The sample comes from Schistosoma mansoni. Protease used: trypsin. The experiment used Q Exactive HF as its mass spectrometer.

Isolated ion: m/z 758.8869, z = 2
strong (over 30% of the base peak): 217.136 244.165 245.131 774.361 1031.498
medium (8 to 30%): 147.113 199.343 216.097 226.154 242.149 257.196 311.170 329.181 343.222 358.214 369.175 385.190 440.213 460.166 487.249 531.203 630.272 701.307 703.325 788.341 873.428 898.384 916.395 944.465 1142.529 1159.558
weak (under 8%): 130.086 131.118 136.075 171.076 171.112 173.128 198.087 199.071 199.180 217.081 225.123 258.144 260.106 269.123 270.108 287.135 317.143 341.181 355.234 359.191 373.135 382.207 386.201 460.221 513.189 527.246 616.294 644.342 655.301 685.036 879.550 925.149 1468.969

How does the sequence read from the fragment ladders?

The precursor's neutral mass is 1515.759 Da, given m/z 758.8869 and charge 2+.

With water plus a proton (19.018) as the starting point, the y ladder from the C-terminus reads:
y1 147.113: +128.095 = K
y2 244.165: +97.052 = P
y3 359.191: +115.026 = D
y? 487.249: +128.058 = possibly Q, or A + G (order not shown)
y? 616.294: +129.045 = E
y? 703.325: +87.031 = S
y? 774.361: +71.036 = A
y? 873.428: +99.067 = V
y? 944.465: +71.037 = A
y? 1031.498: +87.033 = S
y? 1159.558: +128.060 = Q
Last y ion to whole peptide (MH+): 357.21 = a stretch of undetermined residues

b series from the N-terminal end, starting value H+ (1.007):
b2 245.131: +244.124 = possibly F + P, or L/I + M (order not shown)
b3 358.214: +113.083 = L/I
b? 644.342: +286.128 = a stretch of undetermined residues

From these steps alone: [244.124]LQSAVASE[128.058]DPK. Leu and Ile weigh the same, so both are written L.

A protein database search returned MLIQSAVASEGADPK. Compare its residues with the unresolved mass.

ML weighs 244.125, for the gap of 244.124.
GA weighs 128.059, for the gap of 128.058.
The peptide's calculated mass is 1515.760 Da.

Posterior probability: 0.99
Marked peaks: y1-NH3 130.086 | y1 147.113 | internal-AV 171.112 | internal-QS-H2O 198.087 | internal-SE-H2O 199.071 | internal-QS 216.097 | internal-SE 217.081 | a2 217.136 | y2-H2O 226.154 | internal-IQ 242.149 | y2 244.165 | b2 245.131 | internal-SAV 258.144 | internal-QSA-H2O 269.123 | internal-QSA 287.135 | internal-IQS-H2O 311.170 | internal-IQS 329.181 | y3-H2O 341.181 | internal-LIQ 355.234 | b3 358.214 | y3 359.191 | internal-EGAD 373.135 | internal-QSAV 386.201 | y5 487.249 | y6 616.294 | b6 644.342 | y7 703.325 | y8 774.361 | y9 873.428 | y10 944.465 | y11 1031.498 | y12-NH3 1142.529 | y12 1159.558